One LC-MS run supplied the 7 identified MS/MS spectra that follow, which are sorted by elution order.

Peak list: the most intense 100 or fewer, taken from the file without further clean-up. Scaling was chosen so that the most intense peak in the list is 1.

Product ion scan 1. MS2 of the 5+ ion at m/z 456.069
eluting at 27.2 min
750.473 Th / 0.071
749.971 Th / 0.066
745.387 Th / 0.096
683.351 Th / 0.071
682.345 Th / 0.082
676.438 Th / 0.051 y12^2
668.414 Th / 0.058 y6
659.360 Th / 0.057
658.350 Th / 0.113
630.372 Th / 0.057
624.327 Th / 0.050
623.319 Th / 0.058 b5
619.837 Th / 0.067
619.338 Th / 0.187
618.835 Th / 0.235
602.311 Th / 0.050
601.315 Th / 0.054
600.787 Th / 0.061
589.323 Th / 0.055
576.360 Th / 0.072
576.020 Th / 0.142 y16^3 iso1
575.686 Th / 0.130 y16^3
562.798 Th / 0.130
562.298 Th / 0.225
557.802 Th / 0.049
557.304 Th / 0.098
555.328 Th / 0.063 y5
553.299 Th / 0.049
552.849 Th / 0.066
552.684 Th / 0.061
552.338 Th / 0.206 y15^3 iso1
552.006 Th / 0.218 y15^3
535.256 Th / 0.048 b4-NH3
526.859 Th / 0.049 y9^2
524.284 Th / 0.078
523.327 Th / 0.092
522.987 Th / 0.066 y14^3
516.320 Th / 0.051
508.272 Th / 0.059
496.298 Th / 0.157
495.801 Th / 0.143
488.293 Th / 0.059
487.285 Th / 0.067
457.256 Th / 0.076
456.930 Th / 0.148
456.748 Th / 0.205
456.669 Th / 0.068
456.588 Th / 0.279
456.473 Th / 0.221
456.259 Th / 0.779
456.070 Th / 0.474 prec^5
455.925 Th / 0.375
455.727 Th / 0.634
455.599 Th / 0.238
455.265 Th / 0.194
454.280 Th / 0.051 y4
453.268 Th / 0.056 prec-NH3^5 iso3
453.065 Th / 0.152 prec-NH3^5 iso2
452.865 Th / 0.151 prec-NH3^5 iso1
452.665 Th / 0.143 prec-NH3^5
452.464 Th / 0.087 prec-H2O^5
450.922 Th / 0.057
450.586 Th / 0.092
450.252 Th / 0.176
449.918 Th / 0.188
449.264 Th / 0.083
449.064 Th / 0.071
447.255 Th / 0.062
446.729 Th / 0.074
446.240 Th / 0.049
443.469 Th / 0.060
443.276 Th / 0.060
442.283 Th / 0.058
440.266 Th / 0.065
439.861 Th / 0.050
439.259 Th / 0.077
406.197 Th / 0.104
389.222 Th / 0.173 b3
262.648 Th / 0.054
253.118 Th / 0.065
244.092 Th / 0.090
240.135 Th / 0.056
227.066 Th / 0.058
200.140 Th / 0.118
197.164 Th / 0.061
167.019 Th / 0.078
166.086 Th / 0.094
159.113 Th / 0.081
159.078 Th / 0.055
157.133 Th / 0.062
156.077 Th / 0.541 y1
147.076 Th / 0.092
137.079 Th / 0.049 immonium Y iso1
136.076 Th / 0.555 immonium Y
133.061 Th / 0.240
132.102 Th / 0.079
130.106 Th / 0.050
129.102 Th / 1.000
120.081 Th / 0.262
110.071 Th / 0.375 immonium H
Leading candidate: KM[+15.9949]IYASSKDAIKKKLTGIKH
Reliability: near certain, 99%
Alternative assignments: none
Share of listed intensity explained: 28%; Bond coverage: 10 of 19; Residues whose order the peaks leave open: K1-I3, S7-K8, D9-I11, G17-K19

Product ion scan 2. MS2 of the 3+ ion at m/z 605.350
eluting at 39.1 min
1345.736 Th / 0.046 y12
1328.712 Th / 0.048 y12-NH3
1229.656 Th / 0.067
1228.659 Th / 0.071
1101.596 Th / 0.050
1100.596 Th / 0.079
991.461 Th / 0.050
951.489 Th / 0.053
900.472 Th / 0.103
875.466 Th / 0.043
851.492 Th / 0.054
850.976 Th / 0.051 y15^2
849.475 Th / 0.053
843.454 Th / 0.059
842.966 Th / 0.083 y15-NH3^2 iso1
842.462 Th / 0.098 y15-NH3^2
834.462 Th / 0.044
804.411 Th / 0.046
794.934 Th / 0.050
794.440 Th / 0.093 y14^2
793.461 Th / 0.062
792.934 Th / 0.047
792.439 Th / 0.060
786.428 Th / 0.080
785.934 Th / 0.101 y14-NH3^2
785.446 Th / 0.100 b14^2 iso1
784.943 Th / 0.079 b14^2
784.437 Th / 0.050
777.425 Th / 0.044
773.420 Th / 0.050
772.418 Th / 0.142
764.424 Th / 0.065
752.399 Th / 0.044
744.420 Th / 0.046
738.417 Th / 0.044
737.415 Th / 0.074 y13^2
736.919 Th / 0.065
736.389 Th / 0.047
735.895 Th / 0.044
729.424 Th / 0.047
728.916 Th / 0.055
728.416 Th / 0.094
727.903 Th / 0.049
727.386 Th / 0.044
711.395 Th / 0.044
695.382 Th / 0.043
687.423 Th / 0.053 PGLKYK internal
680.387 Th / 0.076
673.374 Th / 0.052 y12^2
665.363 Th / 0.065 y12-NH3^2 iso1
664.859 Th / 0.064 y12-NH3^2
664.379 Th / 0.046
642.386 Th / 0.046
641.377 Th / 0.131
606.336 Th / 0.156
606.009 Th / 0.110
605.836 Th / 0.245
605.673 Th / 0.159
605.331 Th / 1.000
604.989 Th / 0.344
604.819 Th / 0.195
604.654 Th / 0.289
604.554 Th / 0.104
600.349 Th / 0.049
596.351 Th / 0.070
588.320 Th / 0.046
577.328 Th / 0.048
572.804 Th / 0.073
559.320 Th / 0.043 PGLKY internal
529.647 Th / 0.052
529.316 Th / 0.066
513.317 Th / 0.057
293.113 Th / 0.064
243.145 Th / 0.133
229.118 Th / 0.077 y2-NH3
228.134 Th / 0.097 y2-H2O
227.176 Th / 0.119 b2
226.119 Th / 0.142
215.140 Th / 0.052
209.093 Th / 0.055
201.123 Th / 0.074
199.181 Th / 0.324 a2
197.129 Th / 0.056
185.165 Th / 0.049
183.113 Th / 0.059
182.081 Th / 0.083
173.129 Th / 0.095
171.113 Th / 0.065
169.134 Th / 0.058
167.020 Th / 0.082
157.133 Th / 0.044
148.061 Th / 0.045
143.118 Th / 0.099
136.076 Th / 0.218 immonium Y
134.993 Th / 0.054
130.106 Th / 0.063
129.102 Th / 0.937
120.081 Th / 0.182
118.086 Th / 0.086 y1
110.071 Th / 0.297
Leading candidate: ILNKPGLKYKPVCNQV
Reliability: near certain, 99%
Alternative assignments: none
Share of listed intensity explained: 19%; Bond coverage: 6 of 15; Residues whose order the peaks leave open: P5-N14

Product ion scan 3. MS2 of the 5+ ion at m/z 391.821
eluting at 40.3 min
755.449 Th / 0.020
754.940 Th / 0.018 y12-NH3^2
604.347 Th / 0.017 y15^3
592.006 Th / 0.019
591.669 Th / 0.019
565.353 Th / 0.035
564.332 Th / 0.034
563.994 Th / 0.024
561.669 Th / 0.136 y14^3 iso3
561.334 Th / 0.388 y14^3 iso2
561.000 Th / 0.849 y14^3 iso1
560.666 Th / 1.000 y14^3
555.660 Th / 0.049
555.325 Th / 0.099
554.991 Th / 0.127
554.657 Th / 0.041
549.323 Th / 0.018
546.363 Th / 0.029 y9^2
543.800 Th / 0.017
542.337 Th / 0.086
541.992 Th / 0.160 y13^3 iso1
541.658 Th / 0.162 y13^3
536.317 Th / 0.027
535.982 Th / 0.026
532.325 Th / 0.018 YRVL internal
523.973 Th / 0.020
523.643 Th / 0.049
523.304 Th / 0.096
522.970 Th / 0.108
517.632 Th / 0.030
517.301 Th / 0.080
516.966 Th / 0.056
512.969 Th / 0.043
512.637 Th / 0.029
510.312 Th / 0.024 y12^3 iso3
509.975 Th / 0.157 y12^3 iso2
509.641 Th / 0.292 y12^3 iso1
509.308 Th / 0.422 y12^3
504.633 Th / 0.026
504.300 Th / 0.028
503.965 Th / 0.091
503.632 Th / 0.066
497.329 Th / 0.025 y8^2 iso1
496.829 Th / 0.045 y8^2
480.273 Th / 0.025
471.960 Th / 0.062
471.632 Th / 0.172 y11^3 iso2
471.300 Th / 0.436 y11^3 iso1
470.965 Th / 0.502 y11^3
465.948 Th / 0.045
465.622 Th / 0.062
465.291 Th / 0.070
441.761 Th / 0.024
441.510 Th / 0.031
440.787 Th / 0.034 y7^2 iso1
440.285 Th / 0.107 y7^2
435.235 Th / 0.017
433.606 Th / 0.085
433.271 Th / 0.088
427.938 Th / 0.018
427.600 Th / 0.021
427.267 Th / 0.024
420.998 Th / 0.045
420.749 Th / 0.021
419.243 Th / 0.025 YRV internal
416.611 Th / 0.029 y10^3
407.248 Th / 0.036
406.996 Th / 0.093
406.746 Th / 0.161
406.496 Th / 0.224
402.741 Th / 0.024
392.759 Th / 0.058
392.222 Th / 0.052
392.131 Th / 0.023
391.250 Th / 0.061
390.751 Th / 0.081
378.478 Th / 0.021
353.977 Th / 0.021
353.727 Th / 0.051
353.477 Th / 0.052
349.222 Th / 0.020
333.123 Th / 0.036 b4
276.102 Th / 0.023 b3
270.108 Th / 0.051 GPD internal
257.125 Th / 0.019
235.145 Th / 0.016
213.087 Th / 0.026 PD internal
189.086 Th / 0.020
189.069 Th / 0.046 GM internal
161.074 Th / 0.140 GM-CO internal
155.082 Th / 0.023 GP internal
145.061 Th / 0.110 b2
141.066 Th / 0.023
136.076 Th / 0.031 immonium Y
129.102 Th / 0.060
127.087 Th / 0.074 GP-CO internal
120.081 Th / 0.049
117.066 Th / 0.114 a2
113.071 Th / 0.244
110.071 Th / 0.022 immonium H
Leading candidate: SGMGPDYRVLVHRARKL
Reliability: near certain, 99%
Alternative assignments: none
Share of listed intensity explained: 63%; Bond coverage: 9 of 16; Residues whose order the peaks leave open: S1-G2, V11-L17

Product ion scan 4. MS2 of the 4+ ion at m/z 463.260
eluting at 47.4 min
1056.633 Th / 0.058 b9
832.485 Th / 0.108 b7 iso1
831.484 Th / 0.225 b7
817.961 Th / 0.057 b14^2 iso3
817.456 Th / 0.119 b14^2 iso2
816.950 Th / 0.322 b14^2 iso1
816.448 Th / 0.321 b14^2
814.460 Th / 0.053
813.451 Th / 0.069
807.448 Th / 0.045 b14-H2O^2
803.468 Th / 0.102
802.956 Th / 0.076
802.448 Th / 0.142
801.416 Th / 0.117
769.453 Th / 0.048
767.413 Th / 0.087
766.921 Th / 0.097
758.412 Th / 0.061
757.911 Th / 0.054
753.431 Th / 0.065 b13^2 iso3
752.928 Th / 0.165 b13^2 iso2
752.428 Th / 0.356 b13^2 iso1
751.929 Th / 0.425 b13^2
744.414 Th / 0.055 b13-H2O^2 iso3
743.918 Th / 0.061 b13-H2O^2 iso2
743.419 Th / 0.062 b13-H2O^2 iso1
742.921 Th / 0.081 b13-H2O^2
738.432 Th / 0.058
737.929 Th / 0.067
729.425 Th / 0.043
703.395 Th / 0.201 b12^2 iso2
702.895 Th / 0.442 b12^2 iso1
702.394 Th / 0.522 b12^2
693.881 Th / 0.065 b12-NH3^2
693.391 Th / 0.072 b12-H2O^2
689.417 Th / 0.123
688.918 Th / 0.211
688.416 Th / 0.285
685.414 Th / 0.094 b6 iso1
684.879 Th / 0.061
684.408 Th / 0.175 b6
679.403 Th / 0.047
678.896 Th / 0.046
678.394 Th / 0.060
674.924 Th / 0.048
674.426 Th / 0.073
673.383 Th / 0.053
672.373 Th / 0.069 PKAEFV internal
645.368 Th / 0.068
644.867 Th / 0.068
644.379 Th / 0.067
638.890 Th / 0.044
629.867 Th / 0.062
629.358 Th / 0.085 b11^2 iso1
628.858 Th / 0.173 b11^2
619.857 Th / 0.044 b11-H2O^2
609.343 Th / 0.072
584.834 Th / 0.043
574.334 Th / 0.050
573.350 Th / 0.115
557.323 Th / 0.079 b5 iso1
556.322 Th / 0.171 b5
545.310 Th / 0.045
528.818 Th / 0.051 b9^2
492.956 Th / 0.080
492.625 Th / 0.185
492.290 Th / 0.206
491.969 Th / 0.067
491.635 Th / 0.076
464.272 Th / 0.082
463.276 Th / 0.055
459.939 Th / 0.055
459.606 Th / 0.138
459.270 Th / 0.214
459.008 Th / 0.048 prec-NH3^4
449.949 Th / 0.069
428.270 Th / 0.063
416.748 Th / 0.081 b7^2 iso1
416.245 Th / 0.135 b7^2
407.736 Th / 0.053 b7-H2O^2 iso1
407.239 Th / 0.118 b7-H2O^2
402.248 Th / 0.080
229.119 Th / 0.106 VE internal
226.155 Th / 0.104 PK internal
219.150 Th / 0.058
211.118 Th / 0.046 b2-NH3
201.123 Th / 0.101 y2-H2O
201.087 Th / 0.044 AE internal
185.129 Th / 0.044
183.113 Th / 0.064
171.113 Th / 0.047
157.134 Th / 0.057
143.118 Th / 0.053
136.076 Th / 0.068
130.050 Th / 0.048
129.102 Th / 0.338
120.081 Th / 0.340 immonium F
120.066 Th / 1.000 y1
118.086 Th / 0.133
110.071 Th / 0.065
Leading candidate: ARLSQKFPKAEFVEVT
Reliability: near certain, 99%
Alternative assignments: none
Share of listed intensity explained: 58%; Bond coverage: 9 of 15; Residues whose order the peaks leave open: A1-Q5, P8-K9, A10-E11

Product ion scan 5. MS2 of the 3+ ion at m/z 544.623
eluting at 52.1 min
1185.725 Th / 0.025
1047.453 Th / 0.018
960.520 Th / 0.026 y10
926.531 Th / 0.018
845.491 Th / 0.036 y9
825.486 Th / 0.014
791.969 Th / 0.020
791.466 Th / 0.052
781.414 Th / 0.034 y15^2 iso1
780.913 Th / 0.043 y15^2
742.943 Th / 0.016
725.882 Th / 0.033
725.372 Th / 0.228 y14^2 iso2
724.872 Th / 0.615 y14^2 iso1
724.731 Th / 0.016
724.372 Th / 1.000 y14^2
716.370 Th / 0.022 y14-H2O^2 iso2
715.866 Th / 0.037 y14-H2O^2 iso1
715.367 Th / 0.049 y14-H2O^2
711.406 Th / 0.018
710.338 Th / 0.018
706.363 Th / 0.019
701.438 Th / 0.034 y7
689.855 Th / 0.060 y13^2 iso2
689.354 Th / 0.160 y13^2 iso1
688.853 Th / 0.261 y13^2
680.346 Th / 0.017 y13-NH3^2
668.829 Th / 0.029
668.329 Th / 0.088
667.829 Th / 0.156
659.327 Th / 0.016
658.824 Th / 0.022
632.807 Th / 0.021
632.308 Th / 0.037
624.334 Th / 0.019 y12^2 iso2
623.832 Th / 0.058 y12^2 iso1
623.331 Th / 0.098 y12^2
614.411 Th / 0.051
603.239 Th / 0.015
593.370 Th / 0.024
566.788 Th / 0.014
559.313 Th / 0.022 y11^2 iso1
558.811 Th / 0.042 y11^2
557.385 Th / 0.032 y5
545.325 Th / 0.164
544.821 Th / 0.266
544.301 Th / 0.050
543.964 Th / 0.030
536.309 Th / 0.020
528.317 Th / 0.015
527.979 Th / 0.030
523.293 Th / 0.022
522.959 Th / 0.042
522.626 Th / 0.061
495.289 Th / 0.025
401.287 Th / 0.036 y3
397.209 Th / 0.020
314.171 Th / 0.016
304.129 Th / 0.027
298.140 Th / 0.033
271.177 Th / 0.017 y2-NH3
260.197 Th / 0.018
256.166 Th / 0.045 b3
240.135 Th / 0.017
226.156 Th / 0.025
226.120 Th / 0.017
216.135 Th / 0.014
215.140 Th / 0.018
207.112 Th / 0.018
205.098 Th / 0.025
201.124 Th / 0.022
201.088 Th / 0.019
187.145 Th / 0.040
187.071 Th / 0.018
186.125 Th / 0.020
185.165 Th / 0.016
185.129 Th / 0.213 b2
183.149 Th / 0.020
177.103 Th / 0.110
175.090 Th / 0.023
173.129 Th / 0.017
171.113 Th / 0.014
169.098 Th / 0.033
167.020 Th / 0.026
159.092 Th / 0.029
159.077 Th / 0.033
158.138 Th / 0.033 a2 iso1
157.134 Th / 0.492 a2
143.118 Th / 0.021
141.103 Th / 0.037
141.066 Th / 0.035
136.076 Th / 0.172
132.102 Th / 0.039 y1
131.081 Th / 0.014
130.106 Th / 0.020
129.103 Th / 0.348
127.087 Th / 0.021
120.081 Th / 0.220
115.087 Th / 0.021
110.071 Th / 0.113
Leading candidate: ALAMERDGSSGGVIRL
Reliability: near certain, 99%
Alternative assignments: none
Share of listed intensity explained: 54%; Bond coverage: 11 of 15; Residues whose order the peaks leave open: G8-S9, S10-G11, G12-V13, I14-R15

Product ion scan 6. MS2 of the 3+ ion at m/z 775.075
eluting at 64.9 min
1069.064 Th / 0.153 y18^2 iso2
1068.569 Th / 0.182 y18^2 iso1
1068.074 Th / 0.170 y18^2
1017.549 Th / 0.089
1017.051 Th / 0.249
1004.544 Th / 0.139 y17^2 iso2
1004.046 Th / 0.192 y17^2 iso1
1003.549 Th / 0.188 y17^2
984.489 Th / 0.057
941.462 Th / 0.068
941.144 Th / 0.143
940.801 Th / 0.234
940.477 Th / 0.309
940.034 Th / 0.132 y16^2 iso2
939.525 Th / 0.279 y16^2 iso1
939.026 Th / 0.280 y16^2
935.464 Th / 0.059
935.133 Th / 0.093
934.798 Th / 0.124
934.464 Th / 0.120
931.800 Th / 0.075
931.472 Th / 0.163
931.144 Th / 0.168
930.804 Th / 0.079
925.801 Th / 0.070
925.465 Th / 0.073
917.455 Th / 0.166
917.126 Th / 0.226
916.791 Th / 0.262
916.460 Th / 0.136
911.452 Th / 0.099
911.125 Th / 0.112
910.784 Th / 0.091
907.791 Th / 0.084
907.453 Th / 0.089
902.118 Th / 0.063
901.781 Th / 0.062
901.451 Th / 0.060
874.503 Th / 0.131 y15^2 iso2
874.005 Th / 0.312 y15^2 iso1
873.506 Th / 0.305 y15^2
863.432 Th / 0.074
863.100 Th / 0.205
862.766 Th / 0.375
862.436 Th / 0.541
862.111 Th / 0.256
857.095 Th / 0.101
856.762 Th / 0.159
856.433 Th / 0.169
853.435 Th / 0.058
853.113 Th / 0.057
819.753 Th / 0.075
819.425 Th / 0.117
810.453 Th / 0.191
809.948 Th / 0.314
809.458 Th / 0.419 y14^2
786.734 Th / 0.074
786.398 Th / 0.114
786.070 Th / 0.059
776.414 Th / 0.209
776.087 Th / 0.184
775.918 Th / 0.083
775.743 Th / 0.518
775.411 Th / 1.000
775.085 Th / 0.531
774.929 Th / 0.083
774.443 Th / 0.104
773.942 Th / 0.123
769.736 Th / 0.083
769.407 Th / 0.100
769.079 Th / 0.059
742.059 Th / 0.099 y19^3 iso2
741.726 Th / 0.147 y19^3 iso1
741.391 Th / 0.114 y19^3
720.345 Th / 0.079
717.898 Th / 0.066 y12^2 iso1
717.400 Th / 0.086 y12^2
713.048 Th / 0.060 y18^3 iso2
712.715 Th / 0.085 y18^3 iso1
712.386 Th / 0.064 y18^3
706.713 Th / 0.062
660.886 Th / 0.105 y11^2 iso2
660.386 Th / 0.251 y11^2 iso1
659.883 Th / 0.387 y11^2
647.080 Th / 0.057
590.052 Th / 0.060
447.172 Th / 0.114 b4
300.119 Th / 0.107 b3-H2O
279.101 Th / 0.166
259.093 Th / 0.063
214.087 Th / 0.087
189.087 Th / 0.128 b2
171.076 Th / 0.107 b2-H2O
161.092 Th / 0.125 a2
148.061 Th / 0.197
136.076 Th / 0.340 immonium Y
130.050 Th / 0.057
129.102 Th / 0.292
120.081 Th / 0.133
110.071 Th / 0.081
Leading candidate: TSEEMKAIDGLNRNVRYLTL
Reliability: very likely, 90%
Alternative assignments: none
Share of listed intensity explained: 32%; Bond coverage: 8 of 19; Residues whose order the peaks leave open: A7-I8, G10-L20

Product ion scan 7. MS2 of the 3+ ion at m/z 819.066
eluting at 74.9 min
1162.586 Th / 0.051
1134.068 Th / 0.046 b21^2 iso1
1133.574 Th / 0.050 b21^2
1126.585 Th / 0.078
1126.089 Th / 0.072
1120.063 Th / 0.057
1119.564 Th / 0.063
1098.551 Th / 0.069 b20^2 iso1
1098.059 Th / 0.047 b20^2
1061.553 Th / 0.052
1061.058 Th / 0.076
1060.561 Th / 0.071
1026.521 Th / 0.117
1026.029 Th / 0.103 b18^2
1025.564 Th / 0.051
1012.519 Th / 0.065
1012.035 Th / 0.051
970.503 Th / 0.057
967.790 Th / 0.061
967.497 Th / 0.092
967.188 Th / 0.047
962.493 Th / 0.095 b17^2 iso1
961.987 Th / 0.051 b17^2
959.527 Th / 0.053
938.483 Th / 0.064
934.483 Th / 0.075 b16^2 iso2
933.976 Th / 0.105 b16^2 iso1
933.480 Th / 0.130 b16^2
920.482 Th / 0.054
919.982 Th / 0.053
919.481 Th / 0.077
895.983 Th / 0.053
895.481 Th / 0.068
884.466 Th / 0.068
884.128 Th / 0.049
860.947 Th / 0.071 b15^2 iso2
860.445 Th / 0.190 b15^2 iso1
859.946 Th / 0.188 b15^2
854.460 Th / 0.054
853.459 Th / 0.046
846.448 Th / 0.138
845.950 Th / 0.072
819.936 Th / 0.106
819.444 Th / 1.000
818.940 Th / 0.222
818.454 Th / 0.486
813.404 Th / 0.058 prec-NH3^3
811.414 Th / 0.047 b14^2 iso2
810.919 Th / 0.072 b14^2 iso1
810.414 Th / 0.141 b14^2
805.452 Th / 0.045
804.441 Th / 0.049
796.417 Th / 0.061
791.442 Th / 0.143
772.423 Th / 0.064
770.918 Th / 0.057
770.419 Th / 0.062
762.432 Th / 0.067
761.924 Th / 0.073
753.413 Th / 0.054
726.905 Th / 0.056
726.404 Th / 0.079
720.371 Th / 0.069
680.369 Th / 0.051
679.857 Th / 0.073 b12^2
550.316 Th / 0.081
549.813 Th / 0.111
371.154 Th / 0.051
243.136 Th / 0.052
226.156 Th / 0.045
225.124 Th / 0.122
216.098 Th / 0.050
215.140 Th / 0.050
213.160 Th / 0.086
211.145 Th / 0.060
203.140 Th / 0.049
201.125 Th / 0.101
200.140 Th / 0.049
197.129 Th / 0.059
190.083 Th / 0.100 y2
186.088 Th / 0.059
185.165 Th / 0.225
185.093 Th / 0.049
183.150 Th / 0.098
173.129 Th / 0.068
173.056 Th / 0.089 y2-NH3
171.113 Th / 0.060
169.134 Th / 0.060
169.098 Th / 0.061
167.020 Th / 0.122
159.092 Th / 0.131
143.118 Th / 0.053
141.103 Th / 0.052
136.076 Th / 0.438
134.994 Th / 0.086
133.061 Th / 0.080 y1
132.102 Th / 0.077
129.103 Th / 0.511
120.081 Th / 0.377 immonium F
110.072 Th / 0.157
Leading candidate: RSGPFGQIFRPDNFVFGQSGAGN
Reliability: very likely, 90%
Alternative assignments: none
Share of listed intensity explained: 22%; Bond coverage: 9 of 22; Residues whose order the peaks leave open: R1-D12, N13-F14, S19-G20

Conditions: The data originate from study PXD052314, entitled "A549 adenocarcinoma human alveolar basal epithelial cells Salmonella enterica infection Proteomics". The study covers Escherichia coli and Homo sapiens. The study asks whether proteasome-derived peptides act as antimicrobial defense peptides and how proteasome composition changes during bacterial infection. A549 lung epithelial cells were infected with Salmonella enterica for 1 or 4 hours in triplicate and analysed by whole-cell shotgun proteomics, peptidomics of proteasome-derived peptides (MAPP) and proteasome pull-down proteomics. Experimental condition: strain: A549; material: cells. The peptides under study were measured in the absence of a protease digestion step. Acquired on Orbitrap Exploris 480 with HCD.